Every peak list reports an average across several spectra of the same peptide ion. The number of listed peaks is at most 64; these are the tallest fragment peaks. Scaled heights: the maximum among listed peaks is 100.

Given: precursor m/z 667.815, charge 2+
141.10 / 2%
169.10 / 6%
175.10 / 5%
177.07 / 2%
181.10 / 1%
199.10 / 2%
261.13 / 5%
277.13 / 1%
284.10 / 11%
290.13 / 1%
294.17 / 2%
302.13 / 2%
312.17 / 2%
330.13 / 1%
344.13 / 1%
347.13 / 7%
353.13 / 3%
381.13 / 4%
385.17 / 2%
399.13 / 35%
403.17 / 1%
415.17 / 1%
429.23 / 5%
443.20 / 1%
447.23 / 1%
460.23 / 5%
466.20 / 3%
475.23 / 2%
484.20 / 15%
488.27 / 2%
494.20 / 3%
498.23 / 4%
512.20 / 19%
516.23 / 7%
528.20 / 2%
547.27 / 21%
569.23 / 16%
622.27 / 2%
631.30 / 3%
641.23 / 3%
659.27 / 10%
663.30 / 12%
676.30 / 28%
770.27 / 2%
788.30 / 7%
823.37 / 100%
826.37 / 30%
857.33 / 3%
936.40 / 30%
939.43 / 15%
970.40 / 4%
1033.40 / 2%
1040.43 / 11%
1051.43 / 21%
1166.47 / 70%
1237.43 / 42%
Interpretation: PADDIFESIGDR, secure
Modified residues: none
Elemental formula: C57H87N15O22
Theoretical neutral mass: 1333.6150 Da
Intensity explained: 74%
Bonds covered: 11 of 11
Protein's organism: Rattus norvegicus
Fragment annotation:
y(1): 175.10
y(2): 290.13
y(3): 347.13
y(4): 460.23
y(5): 547.27
y(6): 676.30
y(7): 823.37
y(8): 936.40
y(9): 1051.43
y(10): 1166.47
y(11): 1237.43
b(2): 169.10
b(3): 284.10
b(4): 399.13
b(5): 512.20
b(7): 788.30
b(4)-H2O: 381.13
b(5)-H2O: 494.20
b(6)-H2O: 641.23
b(7)-H2O: 770.27
b(8)-H2O: 857.33
b(9)-H2O: 970.40
a(2): 141.10
a(5): 484.20
a(6): 631.30

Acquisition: The sample originates from Rattus norvegicus. Fragmentation by CID. Fragment tolerance: 0.5 m/z.